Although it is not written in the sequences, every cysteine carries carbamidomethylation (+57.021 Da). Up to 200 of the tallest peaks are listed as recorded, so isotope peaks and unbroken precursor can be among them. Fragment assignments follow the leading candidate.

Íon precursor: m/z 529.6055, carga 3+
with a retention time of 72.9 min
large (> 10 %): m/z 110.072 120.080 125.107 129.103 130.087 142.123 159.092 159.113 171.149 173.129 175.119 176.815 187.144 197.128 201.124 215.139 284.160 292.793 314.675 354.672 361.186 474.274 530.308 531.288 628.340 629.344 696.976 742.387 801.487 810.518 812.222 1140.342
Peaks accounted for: y6 628.340; int SL-CO 173.129; a2 187.144; y5 531.288; y1 175.119; y3 361.186; int SL 201.124; y4 474.274; b2 215.139; y6 iso1 629.344; y6(2+) 314.675; b3-H2O 284.160; y7 742.387; b2-H2O 197.128
Putative peptide: LTSLDLSDNPGLGER
Probability: 99%
Could also be: n/a
Modified residues: none; Mass error: -0.1 ppm; Intensity explained: 56%; Cleavages seen: 7 of 14; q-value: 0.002; Protein match: Monocyte differentiation antigen CD14 (CD14, P08571); Position in protein: 196-210; Precursor neutral mass: 1585.795 Da

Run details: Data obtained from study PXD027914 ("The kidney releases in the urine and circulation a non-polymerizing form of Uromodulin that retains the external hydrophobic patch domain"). Sample origin: Homo sapiens. Digestion of the proteins employed trypsin. MS2 fragmentation method: HCD.